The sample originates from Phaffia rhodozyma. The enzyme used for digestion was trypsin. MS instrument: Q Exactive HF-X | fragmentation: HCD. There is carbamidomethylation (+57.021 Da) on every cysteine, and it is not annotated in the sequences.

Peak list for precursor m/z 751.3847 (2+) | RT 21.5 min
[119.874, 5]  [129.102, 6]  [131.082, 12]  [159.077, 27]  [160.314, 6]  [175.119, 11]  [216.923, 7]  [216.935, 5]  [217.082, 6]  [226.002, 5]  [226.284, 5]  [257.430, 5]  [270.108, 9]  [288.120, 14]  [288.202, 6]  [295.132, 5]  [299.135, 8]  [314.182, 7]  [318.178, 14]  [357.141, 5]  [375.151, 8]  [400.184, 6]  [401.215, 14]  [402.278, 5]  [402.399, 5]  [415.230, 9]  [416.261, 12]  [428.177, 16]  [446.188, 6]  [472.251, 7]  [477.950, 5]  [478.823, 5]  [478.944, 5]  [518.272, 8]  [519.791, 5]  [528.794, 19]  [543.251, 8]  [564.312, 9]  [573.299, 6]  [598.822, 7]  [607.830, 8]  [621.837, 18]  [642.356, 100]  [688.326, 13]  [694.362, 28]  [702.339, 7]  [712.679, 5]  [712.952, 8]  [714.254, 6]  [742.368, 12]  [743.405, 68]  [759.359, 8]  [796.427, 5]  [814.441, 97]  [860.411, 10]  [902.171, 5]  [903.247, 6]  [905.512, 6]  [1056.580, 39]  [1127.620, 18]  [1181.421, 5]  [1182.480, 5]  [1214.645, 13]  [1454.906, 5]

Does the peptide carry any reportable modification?
Yes. Modification list: a diglycine remnant of ubiquitin on K6.

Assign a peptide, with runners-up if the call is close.
SAESAK(gg)ATPEQIR, 0.99

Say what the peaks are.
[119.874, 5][unknown]  [129.102, 6][unknown]  [131.082, 12][a2+]  [159.077, 27][b2+]  [160.314, 6][unknown]  [175.119, 11][y1+]  [216.923, 7][unknown]  [216.935, 5][unknown]  [217.082, 6][ES internal]  [226.002, 5][unknown]  [226.284, 5][unknown]  [257.430, 5][unknown]  [270.108, 9][b3-H2O+]  [288.120, 14][b3+]  [288.202, 6][y2+]  [295.132, 5][unknown]  [299.135, 8][unknown]  [314.182, 7][AK(gg) internal]  [318.178, 14][unknown]  [357.141, 5][b4-H2O+]  [375.151, 8][b4+]  [400.184, 6][unknown]  [401.215, 14][SAK(gg) internal]  [402.278, 5][unknown]  [402.399, 5][unknown]  [415.230, 9][K(gg)AT internal]  [416.261, 12][y3+]  [428.177, 16][b5-H2O+]  [446.188, 6][b5+]  [472.251, 7][SAK(gg)A internal]  [477.950, 5][unknown]  [478.823, 5][unknown]  [478.944, 5][unknown]  [518.272, 8][unknown]  [519.791, 5][y8-H2O++]  [528.794, 19][y8++]  [543.251, 8][unknown]  [564.312, 9][y9++]  [573.299, 6][unknown]  [598.822, 7][y10-H2O++]  [607.830, 8][y10++]  [621.837, 18][unknown]  [642.356, 100][y5+]  [688.326, 13][b6+]  [694.362, 28][unknown]  [702.339, 7][unknown]  [712.679, 5][unknown]  [712.952, 8][unknown]  [714.254, 6][unknown]  [742.368, 12][unknown]  [743.405, 68][y6+]  [759.359, 8][b7+]  [796.427, 5][y7-H2O+]  [814.441, 97][y7+]  [860.411, 10][b8+]  [902.171, 5][unknown]  [903.247, 6][unknown]  [905.512, 6][unknown]  [1056.580, 39][y8+]  [1127.620, 18][y9+]  [1181.421, 5][unknown]  [1182.480, 5][unknown]  [1214.645, 13][y10+]  [1454.906, 5][unknown]

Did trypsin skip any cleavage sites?
No missed sites.

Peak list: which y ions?
y1, y2, y3, y5, y6, y7, y8, y9 and y10.

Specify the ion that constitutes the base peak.
Peak m/z 642.356 -> y5+: the last 5 residues (PEQIR), charge 1+.